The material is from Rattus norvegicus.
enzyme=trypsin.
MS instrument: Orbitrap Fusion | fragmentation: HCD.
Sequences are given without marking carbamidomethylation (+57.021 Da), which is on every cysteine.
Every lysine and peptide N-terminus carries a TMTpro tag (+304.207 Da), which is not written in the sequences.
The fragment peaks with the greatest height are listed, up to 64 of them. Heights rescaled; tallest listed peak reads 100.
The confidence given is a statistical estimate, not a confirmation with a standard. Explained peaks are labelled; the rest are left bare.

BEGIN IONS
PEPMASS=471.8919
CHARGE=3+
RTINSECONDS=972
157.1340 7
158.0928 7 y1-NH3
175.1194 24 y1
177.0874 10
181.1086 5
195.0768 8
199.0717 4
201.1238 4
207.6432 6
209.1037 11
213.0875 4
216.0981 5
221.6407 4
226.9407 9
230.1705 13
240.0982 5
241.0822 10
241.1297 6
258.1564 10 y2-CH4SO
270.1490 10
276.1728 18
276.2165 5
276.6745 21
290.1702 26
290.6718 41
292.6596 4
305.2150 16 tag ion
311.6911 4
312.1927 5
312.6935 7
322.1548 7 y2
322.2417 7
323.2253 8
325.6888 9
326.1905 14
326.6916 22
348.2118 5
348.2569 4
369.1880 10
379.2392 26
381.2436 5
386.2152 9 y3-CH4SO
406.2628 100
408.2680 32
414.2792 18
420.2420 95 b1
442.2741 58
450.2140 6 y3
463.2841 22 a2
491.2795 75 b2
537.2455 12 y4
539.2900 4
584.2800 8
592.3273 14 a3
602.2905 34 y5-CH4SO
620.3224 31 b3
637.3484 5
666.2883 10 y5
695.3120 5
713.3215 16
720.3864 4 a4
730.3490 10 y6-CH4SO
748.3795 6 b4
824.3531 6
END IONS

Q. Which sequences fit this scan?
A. DAEQESQM[Oxidation]R - 0.99

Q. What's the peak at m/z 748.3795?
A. m/z 748.3795 is due to b4, that is, the first 4 residues (DAEQ), charge 1+.

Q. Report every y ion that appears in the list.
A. y1, y2, y3, y4 and y5.

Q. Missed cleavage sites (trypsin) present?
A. No site was missed.

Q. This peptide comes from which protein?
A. Guided entry of tail-anchored proteins factor 1 (Get1, Q6P6S5), residues 42 to 50.